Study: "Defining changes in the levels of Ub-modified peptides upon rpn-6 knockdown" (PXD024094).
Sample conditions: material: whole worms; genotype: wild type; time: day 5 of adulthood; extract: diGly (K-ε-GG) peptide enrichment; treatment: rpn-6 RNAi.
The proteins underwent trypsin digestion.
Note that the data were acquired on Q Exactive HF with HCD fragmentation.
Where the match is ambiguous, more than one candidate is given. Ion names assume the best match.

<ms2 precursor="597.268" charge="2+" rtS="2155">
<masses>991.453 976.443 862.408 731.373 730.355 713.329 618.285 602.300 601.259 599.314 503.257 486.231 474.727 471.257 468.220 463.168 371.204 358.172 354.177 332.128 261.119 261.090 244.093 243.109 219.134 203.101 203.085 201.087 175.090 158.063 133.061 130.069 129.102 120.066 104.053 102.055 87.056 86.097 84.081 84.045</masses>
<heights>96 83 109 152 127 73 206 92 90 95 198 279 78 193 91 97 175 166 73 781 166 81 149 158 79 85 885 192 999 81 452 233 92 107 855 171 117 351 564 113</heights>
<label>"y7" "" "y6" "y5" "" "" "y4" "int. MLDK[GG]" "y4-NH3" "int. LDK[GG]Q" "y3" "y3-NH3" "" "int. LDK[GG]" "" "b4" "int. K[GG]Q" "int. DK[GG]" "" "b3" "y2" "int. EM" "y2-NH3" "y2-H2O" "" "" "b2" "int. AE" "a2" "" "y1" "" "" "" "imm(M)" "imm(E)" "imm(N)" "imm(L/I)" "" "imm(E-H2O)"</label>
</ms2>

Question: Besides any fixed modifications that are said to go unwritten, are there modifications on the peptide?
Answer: Yes. Modification list: a diglycine remnant of ubiquitin on K7.

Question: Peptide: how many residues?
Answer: Length: 9 residues.

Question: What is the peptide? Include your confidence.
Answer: MAEMLDK[GG]QN
Confidence: confident
Runners-up: none

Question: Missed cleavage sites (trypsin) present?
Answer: The peptide contains none.

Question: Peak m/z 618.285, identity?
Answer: The m/z 618.285 peak is y4, meaning the last 4 residues (DKQN), charge 1+.